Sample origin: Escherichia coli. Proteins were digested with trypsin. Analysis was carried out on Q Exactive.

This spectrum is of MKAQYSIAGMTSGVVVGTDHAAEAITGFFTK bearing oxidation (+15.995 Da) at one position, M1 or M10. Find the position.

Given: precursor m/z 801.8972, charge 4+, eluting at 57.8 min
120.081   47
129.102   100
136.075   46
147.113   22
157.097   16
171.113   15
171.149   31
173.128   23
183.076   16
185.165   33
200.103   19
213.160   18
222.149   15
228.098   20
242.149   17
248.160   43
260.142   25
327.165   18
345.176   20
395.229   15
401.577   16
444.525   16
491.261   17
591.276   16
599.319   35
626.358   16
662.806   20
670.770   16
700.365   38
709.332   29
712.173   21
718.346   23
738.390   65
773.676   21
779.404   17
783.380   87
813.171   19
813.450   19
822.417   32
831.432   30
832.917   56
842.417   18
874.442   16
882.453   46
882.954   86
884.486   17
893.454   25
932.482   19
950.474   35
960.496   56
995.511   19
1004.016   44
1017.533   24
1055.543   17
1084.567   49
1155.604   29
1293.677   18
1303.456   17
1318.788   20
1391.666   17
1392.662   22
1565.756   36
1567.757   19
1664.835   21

M10 fits b6 at 709.332, b7 at 822.417 and b9 at 950.474; the alternative, M1, fails to. The modification is placed on M10, which gives MKAQYSIAGM(ox)TSGVVVGTDHAAEAITGFFTK.

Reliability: confident
Assigned peaks: Imm-F at 120.081, y1-H2O at 129.102, Imm-Y at 136.075, y1 at 147.113, internal GV at 157.097, internal AQ at 200.103, internal IAG at 242.149, y2 at 248.160, b2 at 260.142, internal TSGV at 345.176, y3 at 395.229, internal KAQY at 491.261, y5 at 599.319, b13-H2O++ at 662.806, y6 at 700.365, b6 at 709.332, y15++ at 783.380, y7 at 813.450, b7 at 822.417, y16++ at 832.917, y17++ at 882.453, y17++ iso1 at 882.954, y8 at 884.486, b8 at 893.454, b9 at 950.474, y19++ at 960.496, y9-H2O at 995.511, y20++ at 1004.016, y10 at 1084.567, y11 at 1155.604, y15 at 1565.756, y16 at 1664.835